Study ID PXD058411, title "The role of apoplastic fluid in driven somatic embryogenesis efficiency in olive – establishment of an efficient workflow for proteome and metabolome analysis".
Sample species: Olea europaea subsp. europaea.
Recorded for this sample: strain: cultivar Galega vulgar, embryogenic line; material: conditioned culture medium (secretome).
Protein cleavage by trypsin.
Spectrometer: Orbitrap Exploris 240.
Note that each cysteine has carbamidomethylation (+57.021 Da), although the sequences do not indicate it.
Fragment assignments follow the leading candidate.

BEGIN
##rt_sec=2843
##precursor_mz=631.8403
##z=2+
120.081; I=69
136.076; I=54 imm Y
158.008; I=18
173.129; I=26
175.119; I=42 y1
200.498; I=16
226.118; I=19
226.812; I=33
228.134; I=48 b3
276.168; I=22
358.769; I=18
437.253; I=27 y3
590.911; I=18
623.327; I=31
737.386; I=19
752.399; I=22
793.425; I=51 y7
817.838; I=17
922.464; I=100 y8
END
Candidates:
#1 GGLIEGIADYVR (99%)
Chemical formula: C56H91N15O18
Calculated mass: 1261.6667 Da
Share of listed intensity explained: 50%
Cleavages seen: 5 of 11
Peptide ends: one end was not made by the enzyme
Residues whose order the peaks leave open: G1-L3, G6-D9, Y10-V11